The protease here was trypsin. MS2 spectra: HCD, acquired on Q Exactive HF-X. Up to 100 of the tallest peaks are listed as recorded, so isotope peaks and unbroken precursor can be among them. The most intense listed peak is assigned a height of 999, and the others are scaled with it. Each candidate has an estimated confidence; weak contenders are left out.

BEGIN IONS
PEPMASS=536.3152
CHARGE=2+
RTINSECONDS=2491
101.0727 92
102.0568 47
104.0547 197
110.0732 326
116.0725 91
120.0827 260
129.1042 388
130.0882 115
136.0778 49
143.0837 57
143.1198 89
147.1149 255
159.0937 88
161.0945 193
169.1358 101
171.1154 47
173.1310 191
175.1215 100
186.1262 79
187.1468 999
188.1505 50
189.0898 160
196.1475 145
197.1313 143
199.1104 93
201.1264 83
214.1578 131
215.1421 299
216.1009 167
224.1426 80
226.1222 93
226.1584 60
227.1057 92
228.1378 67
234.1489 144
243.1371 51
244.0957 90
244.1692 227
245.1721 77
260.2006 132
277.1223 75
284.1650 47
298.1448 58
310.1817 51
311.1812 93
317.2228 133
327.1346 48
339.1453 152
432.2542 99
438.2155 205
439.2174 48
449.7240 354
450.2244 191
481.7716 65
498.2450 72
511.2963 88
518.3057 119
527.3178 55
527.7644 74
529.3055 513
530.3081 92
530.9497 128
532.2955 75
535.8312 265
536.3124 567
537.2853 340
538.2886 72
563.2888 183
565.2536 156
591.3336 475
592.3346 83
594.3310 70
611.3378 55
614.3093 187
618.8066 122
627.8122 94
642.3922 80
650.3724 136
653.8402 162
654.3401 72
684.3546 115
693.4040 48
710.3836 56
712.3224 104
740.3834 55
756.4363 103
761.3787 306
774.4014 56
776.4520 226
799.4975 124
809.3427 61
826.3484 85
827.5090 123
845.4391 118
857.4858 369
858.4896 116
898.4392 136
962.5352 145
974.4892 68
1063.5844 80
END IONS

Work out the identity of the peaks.
147.1149 (y1); 260.2006 (y2); 317.2228 (y3); 432.2542 (y4); 529.3055 (y5); 642.3922 (y6); 756.4363 (y7); 857.4858 (y8); 215.1421 (b2); 129.1042 (y1-H2O); 130.0882 (y1-NH3); 197.1313 (b2-H2O); 187.1468 (a2); 536.3124 (precursor++); 188.1505 (a2 13C); 530.3081 (y5 13C); 858.4896 (y8 13C)

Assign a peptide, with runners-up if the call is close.
TLTNLPN[+0.9840]GLK
Match confidence: almost certain

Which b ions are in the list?
b2.

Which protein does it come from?
asparagine synthase (glutamine-hydrolyzing) (asnB, A0AAW8RFJ6, Carnobacterium divergens), residues 384 to 393.

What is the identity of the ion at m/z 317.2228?
The m/z 317.2228 peak is y3, meaning the last 3 residues (GLK), charge 1+.

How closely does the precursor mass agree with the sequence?
Expected m/z 536.3059; deviation +17.4 ppm.